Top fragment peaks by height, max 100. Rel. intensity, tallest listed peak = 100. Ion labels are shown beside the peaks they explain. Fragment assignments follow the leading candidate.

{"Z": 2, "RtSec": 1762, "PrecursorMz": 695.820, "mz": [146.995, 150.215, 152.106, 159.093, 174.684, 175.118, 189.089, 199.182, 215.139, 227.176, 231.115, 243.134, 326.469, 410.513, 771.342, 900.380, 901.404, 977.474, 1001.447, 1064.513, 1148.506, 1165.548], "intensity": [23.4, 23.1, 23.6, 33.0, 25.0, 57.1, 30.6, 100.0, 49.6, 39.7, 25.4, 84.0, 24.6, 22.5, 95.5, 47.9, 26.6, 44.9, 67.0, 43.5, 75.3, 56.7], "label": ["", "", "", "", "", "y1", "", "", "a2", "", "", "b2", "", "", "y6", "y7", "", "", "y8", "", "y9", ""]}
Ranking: {"LEFTEGYNFDR": 0.99}
Mods: none; Formula: C63H87N15O21; Bonds covered: 5 of 10; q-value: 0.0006; Residues the ladder does not order: L1-E2, G6-D10

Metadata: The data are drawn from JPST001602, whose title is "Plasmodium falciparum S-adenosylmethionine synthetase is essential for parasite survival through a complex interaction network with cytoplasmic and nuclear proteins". Cleavage enzyme: trypsin. Which fragmentation method? HCD.